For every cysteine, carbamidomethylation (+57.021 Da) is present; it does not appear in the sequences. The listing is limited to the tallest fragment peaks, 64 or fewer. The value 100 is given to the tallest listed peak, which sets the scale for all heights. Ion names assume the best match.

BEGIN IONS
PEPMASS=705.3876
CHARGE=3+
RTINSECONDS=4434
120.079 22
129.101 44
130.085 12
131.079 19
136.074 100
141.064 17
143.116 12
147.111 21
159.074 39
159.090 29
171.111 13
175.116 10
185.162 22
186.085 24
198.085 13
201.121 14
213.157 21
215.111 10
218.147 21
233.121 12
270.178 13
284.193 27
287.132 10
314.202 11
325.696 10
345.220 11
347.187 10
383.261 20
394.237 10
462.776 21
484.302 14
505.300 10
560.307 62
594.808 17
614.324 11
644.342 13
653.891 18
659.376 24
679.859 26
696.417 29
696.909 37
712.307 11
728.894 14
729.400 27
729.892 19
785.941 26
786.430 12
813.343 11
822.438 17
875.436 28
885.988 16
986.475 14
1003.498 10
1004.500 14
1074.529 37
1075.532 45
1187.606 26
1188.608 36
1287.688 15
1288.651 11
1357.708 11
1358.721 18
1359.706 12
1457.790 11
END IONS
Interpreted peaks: [(147.11, "y1"), (218.15, "y2"), (347.19, "y3"), (875.44, "y8"), (1004.50, "y9"), (1075.53, "y10"), (1188.61, "y11"), (594.81, "y11 2+"), (1287.69, "y12"), (644.34, "y12 2+"), (1358.72, "y13"), (679.86, "y13 2+"), (1457.79, "y14"), (729.40, "y14 2+"), (785.94, "y15 2+"), (885.99, "y17 2+"), (159.07, "b2"), (129.10, "y1-H2O"), (130.09, "y1-NH3"), (201.12, "y2-NH3"), (986.48, "y9-H2O"), (141.06, "b2-H2O"), (198.09, "b3-H2O"), (131.08, "a2")]
Candidate: GTGQTVIVAVLAQ[Deamidated]GEKVDEAK (highly likely, 85%)
PTMs: deamidation on Q13
Chemical formula: C91H156N24O33
Bonds covered: 13 of 20
Order not fixed by the main ion series: G1-T2, G3-Q4, T5-V6, G14-D18

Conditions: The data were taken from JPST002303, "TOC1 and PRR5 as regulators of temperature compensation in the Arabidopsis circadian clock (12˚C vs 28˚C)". The sample was taken from Arabidopsis thaliana. The digesting enzyme was trypsin. Instrument and fragmentation method: Orbitrap Exploris 480, HCD.